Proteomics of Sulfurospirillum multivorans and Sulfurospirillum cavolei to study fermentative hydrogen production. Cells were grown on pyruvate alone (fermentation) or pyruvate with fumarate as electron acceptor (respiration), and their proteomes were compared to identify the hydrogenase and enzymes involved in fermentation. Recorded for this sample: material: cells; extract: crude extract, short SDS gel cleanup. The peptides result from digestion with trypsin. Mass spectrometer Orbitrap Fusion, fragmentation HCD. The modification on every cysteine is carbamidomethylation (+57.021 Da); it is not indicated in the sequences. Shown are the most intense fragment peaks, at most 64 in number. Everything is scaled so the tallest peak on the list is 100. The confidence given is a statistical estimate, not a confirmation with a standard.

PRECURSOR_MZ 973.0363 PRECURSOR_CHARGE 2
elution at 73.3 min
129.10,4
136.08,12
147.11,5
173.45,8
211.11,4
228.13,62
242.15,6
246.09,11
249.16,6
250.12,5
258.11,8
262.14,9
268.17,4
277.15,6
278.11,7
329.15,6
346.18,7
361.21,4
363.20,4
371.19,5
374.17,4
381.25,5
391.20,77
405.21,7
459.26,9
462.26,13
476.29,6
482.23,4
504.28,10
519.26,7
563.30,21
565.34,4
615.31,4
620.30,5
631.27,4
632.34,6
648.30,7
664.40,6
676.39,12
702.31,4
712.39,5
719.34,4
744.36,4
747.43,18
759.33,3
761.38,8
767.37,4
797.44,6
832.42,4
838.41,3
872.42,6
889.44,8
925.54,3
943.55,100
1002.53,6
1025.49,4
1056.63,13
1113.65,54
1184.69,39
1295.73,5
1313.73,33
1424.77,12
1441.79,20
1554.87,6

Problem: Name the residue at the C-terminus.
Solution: Lysine, symbol K.

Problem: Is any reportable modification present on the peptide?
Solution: No, none to report.

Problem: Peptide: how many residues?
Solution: It has 18 residues.

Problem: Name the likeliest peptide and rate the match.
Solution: INYLQEAGLPVALTTVDK [0.99]

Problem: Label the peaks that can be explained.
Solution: 129.10 (y1-H2O+) | 136.08 (imm(Y)) | 147.11 (y1+) | 211.11 (b2-NH3+) | 228.13 (b2+) | 242.15 (LQ internal) | 249.16 (YL-CO internal) | 250.12 (NY-CO internal) | 258.11 (QE internal) | 262.14 (y2+) | 268.17 (GLP internal) | 277.15 (YL internal) | 278.11 (NY internal) | 329.15 (QEA internal) | 361.21 (y3+) | 363.20 (a3+) | 371.19 (LQE internal) | 374.17 (b3-NH3+) | 381.25 (LPVA internal) | 391.20 (b3+) | 405.21 (YLQ internal) | 462.26 (y4+) | 476.29 (a4+) | 504.28 (b4+) | 519.26 (NYLQ internal) | 563.30 (y5+) | 615.31 (b5-NH3+) | 632.34 (b5+) | 676.39 (y6+) | 712.39 (y14-H2O++) | 744.36 (b6-NH3+) | 747.43 (y7+) | 761.38 (b6+) | 832.42 (b7+) | 872.42 (b8-NH3+) | 889.44 (b8+) | 925.54 (y9-H2O+) | 943.55 (y9+) | 1002.53 (b9+) | 1056.63 (y10+) | 1113.65 (y11+) | 1184.69 (y12+) | 1295.73 (y13-H2O+) | 1313.73 (y13+) | 1424.77 (y14-NH3+) | 1441.79 (y14+) | 1554.87 (y15+)

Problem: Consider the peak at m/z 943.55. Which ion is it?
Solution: That peak, m/z 943.55, is y9+: the last 9 residues (PVALTTVDK), charge 1+.

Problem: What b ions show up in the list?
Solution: b2, b3, b4, b5, b6, b7, b8 and b9.